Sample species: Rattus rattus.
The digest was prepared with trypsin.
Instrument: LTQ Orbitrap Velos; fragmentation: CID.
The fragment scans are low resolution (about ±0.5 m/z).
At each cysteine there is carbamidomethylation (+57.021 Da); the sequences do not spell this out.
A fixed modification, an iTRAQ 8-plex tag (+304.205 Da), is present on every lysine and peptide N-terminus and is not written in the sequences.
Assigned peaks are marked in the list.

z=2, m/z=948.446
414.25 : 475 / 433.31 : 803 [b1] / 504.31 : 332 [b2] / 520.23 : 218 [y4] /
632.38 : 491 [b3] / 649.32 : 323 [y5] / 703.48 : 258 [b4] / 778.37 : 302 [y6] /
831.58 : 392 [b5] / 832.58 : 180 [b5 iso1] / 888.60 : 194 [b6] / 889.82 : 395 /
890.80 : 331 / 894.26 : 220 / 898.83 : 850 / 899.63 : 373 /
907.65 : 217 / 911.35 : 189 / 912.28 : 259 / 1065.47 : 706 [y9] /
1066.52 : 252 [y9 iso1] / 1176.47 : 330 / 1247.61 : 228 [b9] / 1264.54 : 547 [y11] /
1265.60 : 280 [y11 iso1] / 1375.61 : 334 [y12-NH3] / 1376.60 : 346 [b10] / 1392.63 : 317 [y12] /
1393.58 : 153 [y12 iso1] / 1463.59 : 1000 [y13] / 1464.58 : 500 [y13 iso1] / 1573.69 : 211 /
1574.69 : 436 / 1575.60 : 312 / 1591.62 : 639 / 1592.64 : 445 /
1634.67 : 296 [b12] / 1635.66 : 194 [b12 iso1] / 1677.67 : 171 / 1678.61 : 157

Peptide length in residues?
14 residues long.

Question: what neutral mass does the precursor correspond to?
1894.877 Da, the result of (m/z minus 1.00728) times 2.

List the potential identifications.
QAQAQGTEEEEESR, firm, 99%

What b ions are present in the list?
b1, b2, b3, b4, b5, b6, b9, b10 and b12.